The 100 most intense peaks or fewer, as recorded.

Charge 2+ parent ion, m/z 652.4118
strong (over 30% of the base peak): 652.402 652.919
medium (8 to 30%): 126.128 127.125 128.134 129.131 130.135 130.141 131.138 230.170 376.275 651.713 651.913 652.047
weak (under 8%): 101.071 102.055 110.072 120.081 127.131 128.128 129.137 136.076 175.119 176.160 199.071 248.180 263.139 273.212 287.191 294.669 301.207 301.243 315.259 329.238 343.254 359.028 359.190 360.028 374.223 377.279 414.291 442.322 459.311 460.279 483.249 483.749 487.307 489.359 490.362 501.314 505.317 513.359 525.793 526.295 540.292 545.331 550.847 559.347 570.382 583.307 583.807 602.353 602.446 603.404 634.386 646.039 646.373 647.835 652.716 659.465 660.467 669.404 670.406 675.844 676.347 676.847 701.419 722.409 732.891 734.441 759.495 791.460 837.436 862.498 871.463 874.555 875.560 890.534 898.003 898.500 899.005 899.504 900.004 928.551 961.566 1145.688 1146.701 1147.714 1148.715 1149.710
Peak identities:
- 376.275: y1
- 603.404: y4
- 759.495: y6
- 890.534: y7
- 301.207: b1
- 414.291: b2
- 545.331: b3
- 602.353: b4
- 701.419: b5
- 928.551: b8
- 273.212: a1
- 230.170: whole tag
- 126.128: reporter
- 127.125: reporter
- 127.131: reporter
- 128.128: reporter
- 128.134: reporter
- 129.131: reporter
- 129.137: reporter
- 130.135: reporter
- 130.141: reporter
- 131.138: reporter
- 377.279: y1 isotope
Match: [TMT6plex]-ALMGVGAVK[TMT6plex] 99%
PTMs: a TMT 6/10/11-plex tag on the N-terminus and a TMT 6/10/11-plex tag on K9 | Molecular formula: C53[13C]8H108N12[15N]2O14S | Monoisotopic mass: 1302.8099 Da | Intensity explained: 32% | Cleavages seen: 6 of 8 | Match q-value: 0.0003 | Protein: Chorismate synthase (aroC, A0ABX6NEE7) | Protein positions: 236-244 | Protein's organism: Oceanidesulfovibrio marinus | Peptide ends: one end was not made by the enzyme | Order taken from the database: G6-V8

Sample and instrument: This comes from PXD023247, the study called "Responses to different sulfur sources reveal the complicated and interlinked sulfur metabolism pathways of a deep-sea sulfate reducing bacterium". Taxon: Oceanidesulfovibrio marinus. Recorded for this sample: run type: fraction series; strain: CS1; material: cells. Proteins were proteolysed with trypsin. Spectra were acquired by HCD fragmentation; the instrument was Q Exactive Plus.